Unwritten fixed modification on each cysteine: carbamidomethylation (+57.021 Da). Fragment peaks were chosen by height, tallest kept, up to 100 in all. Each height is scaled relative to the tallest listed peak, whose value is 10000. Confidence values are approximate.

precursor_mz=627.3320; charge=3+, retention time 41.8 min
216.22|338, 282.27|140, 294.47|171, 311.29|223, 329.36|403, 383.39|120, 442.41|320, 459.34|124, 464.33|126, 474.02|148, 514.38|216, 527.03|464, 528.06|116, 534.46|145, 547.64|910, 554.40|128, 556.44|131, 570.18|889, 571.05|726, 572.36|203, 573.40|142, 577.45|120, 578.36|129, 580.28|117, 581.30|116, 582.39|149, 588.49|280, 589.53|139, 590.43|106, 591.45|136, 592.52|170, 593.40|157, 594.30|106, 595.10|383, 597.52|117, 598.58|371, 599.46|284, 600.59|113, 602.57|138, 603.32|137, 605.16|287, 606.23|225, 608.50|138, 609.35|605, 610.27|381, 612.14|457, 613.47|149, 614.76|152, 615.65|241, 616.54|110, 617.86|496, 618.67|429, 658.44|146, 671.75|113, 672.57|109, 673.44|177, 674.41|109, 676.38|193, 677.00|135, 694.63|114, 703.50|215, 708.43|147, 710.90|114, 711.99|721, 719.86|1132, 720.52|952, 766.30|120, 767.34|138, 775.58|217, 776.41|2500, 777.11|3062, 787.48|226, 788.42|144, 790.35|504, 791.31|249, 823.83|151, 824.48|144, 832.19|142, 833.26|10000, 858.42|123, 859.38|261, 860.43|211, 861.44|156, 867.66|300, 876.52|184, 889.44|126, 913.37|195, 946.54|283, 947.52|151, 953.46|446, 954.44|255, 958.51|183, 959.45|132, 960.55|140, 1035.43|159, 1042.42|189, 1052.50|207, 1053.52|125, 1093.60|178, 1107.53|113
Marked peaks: 588.49 is y5, 703.50 is y6 +D, 946.54 is y8 +GW, 547.64 is y9²⁺ +F, 612.14 is y10²⁺ +E, 719.86 is y12²⁺ +SE, 776.41 is y13²⁺ +L, 833.26 is y14²⁺ +I, 216.22 is b2 +SK, 329.36 is b3 +I, 787.48 is b7, 775.58 is b13²⁺, 867.66 is b15²⁺ +IA, 311.29 is b3-H2O, 589.53 is y5 iso1, 788.42 is b7 iso1, 947.52 is y8 iso1
Putative peptide: SKILSEEFGWDKEIAK
Certainty: secure
Mods: none
Chemical formula: C86H134N20O27
Precursor error: +0.8 ppm
Intensity explained: 46%
Cleavages seen: 10 of 15
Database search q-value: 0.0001
Neutral mass: 1878.974 Da
Stretches of unproven order: S1-K2, S5-E6, G9-W10, K12-E13, I14-A15

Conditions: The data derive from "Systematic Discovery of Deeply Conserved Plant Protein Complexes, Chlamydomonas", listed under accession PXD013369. The analysed material came from Chlamydomonas reinhardtii. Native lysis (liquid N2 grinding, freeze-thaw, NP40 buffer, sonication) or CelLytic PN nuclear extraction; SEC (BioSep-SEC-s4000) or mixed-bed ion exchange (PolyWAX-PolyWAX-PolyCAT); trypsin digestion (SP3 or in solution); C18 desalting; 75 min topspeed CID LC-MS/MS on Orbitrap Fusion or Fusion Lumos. Conditions of this sample: run type: fraction series; material: whole cells; fraction: 50. The digesting enzyme was trypsin. MS/MS fragmentation: CID. Expect fragment mass errors of up to 0.5 m/z.